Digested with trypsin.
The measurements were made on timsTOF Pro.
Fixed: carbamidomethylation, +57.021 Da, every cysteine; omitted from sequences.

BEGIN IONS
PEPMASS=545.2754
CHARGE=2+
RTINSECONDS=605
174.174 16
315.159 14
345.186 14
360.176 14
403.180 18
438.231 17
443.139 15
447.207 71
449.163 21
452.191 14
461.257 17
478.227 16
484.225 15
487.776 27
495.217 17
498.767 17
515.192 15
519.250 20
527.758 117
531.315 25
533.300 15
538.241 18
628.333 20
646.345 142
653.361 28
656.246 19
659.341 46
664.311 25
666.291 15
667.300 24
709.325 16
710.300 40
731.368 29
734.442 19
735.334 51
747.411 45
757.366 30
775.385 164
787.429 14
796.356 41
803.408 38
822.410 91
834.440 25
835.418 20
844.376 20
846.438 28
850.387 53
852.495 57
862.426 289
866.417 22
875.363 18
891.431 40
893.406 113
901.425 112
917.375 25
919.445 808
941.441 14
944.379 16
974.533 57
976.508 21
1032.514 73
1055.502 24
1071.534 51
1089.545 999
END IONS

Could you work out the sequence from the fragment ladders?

A neutral mass of 1088.536 Da follows from the precursor at m/z 545.2754 with charge 2+.

y ladder (C-terminus first), start = water + proton (19.018):
y 531.315: +512.297 = residues not identified by this step
y 646.345: +115.030 = D
y 775.385: +129.040 = E
y 862.426: +87.041 = S
y 919.445: +57.019 = G
y 1032.514: +113.069 = L/I
From the final y ion to the whole peptide (MH+): 57.03 = G

Partial sequence: GLGSED(512.297 Da). Mass does not tell L from I, so L stands for either.

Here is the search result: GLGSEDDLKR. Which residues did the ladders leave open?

512.297: DLKR, 512.307 by calculation
Calculated mass 1088.546 Da; observed 1088.536 Da.

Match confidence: 0.99
Peak annotations:
1089.545,parent
919.445,y8
862.426,y7
775.385,y6
646.345,y5
901.425,y8-H2O
1032.514,y9
757.366,y6-H2O
531.315,y4
628.333,y5-H2O
656.246,b7-H2O
315.159,b4